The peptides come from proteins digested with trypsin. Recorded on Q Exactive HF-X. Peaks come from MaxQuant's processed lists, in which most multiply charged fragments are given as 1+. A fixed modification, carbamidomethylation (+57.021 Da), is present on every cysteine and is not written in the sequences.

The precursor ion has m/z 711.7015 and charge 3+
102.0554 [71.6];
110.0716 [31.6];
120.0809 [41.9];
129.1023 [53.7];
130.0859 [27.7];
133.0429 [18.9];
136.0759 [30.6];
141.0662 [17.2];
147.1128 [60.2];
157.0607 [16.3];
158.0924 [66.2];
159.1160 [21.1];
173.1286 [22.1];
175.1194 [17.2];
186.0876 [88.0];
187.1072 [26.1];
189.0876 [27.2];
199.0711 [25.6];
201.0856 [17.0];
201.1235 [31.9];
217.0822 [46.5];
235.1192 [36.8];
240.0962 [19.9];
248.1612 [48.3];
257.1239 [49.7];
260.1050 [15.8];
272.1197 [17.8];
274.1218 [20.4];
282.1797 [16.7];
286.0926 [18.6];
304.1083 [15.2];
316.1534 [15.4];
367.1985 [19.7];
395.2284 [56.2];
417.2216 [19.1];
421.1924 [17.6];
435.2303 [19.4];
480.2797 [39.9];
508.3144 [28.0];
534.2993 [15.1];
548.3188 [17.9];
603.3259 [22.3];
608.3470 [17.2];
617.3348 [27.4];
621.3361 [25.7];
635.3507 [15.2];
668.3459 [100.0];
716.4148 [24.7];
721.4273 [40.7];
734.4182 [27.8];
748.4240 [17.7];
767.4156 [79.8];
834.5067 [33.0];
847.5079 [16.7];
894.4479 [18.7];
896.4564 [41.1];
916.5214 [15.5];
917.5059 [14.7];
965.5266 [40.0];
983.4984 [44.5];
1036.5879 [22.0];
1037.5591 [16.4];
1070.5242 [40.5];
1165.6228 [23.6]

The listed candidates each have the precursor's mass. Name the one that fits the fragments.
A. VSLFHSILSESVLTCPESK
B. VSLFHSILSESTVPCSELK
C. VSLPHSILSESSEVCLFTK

Final answer: C, VSLPHSILSESSEVCLFTK.

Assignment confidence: high, 99%
Peak labels: 147.11 = y1; 248.16 = y2; 395.23 = y3; 508.31 = y4; 668.35 = y5; 767.42 = y6; 896.46 = y7; 983.50 = y8; 1070.52 = y9; 187.11 = b2; 534.30 = b5; 621.34 = b6; 734.42 = b7; 847.51 = b8; 129.10 = y1-H2O; 130.09 = y1-NH3; 282.18 = b3-H2O; 603.33 = b6-H2O; 716.41 = b7-H2O; 916.52 = b9-H2O; 159.12 = a2; 173.13 = int(SL-CO); 189.09 = int(SE-CO); 199.07 = int(SE-H2O); 201.12 = int(SL); 217.08 = int(SE); 235.12 = int(PH); 260.11 = int(VC); 274.12 = int(CL); 316.15 = int(SEV); 421.19 = int(CLF); 548.32 = int(PHSIL); 635.35 = int(PHSILS); 102.06 = immonium E; 110.07 = immonium H; 120.08 = immonium F; 133.04 = immonium C(cam)